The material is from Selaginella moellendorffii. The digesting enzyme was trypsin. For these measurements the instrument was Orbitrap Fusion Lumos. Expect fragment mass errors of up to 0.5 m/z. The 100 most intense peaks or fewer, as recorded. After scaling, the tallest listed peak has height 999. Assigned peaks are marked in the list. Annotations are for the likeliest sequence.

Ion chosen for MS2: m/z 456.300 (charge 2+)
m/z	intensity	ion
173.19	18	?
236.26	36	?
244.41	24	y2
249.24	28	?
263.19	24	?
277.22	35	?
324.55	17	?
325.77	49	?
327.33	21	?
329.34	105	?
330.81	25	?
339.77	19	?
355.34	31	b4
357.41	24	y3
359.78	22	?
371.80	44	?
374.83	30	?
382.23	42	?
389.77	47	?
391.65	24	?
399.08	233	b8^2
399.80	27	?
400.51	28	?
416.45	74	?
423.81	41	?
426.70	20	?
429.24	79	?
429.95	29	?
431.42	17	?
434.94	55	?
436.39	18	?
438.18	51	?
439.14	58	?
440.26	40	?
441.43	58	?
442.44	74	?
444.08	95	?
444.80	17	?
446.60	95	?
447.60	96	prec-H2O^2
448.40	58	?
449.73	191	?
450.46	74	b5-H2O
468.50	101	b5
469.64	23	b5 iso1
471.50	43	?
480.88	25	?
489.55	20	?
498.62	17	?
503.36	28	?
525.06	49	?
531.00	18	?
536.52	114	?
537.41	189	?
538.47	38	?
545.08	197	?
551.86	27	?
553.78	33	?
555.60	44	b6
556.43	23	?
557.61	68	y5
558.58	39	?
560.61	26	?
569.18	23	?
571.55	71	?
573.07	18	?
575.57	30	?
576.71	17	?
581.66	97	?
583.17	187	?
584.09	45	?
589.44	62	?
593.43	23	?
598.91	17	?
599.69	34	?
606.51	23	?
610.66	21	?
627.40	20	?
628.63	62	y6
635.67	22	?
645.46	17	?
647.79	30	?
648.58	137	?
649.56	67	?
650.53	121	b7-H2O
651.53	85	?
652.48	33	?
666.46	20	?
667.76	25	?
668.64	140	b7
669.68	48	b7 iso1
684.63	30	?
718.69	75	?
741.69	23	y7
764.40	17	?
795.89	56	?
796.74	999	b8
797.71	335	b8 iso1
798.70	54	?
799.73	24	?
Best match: LGLALSLKP
Assignment confidence: 0.99
Mods: none; Formula: C43H78N10O11; Explained intensity: 38%; Cleavages seen: 7 of 8; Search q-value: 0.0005; Order not fixed by the main ion series: L1-G2